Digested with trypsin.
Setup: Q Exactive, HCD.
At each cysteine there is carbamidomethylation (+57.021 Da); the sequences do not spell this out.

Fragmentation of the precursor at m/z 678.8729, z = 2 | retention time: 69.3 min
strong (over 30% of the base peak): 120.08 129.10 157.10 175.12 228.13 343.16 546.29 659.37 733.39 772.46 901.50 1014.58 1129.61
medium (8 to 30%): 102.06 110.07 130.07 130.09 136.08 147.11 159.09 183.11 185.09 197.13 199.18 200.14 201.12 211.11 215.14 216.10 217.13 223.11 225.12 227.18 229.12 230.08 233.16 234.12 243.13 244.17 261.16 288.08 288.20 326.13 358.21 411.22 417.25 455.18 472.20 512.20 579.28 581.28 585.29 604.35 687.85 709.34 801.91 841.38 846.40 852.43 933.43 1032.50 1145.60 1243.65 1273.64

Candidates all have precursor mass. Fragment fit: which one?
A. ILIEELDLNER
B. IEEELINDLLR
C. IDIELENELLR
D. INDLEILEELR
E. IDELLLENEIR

Choice D, INDLEILEELR.

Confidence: 99%
Peak labels: 175.12 (y1) | 288.20 (y2) | 417.25 (y3) | 546.29 (y4) | 659.37 (y5) | 772.46 (y6) | 901.50 (y7) | 1014.58 (y8) | 1129.61 (y9) | 1243.65 (y10) | 228.13 (b2) | 343.16 (b3) | 585.29 (b5) | 211.11 (b2-NH3) | 326.13 (b3-NH3) | 200.14 (a2) | 199.18 (internal-IL-CO) | 201.12 (internal-DL-CO) | 215.14 (internal-LE-CO) | 225.12 (internal-LE-H2O) | 227.18 (internal-IL) | 229.12 (internal-DL) | 230.08 (internal-ND) | 243.13 (internal-LE) | 472.20 (internal-NDLE) | 102.06 (imm E)
Another precursor seems to contribute: SPFTDLTGAIVSHQWYGR [z=3] - 185.09 (b2) | 581.28 (y4) | 709.34 (y5) | 846.40 (y6) | 933.43 (y7) | 1032.50 (y8) | 1273.64 (y11)